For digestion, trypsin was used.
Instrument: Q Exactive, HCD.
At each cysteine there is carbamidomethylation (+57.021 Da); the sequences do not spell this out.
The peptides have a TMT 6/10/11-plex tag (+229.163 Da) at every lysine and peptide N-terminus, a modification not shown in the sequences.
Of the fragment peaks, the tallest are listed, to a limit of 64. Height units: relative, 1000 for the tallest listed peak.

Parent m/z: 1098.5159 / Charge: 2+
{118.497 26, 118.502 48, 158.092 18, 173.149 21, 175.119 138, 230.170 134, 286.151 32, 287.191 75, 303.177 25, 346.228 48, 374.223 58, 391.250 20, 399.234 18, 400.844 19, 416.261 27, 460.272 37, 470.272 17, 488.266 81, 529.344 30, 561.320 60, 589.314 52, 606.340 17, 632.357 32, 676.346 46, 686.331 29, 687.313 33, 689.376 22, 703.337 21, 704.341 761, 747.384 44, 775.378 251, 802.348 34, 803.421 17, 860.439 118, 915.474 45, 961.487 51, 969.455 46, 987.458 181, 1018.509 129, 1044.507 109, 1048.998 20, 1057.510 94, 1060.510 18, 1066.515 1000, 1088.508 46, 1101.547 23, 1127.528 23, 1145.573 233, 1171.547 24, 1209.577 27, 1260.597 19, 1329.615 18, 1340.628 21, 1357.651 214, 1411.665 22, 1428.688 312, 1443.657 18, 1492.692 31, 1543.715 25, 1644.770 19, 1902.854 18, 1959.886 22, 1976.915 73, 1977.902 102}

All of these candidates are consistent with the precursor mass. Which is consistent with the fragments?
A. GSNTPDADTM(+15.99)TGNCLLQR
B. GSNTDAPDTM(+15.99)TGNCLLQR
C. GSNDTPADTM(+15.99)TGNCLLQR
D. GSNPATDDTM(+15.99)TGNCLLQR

Candidate B: GSNTDAPDTM(+15.99)TGNCLLQR. b and y ions matched in the spectrum: 15 for A, 18 for B, 16 for C and 14 for D.

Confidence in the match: confident
Fragment assignments: 175.119 y1, 303.177 y2, 416.261 y3, 529.344 y4, 689.376 y5, 803.421 y6, 860.439 y7, 961.487 y8, 1209.577 y10, 1492.692 y13, 287.191 b1, 374.223 b2, 488.266 b3, 589.314 b4, 704.341 b5, 775.378 b6, 987.458 b8, 1088.508 b9, 158.092 y1-NH3, 286.151 y2-NH3, 399.234 y3-NH3, 1145.573 y10-CH4SO, 1260.597 y11-CH4SO, 1357.651 y12-CH4SO, 1428.688 y13-CH4SO, 1543.715 y14-CH4SO, 1644.770 y15-CH4SO, 686.331 b5-H2O, 687.313 b5-NH3, 969.455 b8-H2O, 1171.547 b10-CH4SO, 1329.615 b12-CH4SO, 1443.657 b13-CH4SO, 346.228 a2, 460.272 a3, 561.320 a4, 676.346 a5, 747.384 a6, 1060.510 a9, 1066.515 precursor-CH4SO++, 230.170 cleaved tag